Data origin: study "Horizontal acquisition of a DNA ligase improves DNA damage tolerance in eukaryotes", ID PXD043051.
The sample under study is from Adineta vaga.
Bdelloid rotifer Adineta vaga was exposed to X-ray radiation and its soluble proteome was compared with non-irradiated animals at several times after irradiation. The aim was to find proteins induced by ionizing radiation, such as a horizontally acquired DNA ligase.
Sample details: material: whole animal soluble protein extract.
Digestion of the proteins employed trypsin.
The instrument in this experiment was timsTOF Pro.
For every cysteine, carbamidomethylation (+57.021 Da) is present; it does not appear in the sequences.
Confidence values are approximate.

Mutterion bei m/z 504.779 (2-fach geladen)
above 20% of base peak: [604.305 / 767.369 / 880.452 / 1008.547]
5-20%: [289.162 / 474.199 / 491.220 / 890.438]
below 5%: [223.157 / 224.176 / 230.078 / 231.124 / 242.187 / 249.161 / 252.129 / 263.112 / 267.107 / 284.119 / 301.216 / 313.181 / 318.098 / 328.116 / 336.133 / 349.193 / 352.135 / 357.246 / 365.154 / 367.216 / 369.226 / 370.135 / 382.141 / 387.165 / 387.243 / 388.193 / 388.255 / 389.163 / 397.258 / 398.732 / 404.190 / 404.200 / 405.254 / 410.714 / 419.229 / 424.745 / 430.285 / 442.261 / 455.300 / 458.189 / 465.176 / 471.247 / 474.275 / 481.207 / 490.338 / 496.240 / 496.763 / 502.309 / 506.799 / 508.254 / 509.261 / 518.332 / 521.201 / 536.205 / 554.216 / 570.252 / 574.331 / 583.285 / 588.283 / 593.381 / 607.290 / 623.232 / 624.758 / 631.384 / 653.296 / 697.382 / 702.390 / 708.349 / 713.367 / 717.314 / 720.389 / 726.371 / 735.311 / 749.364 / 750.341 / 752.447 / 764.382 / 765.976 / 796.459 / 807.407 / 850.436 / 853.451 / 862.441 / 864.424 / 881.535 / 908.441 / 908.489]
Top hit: KLYLSDNR
Confidence: high, 99%
Molecular formula: C44H73N13O14; Bond coverage: 6 of 7; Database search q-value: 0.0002
Annotation: b2-H2O (224.176) | int. DN (230.078) | b2 (242.187) | y2 (289.162) | y3-NH3 (387.165) | b3-H2O (387.243) | y3 (404.190) | b3 (405.254) | y4-NH3 (474.199) | a4 (490.338) | y4 (491.220) | b4 (518.332) | y5 (604.305) | b6-H2O (702.390) | b6 (720.389) | y6-H2O (749.364) | y6-NH3 (750.341) | y6 (767.369) | y7-H2O (862.441) | y7 (880.452) | parent (1008.547)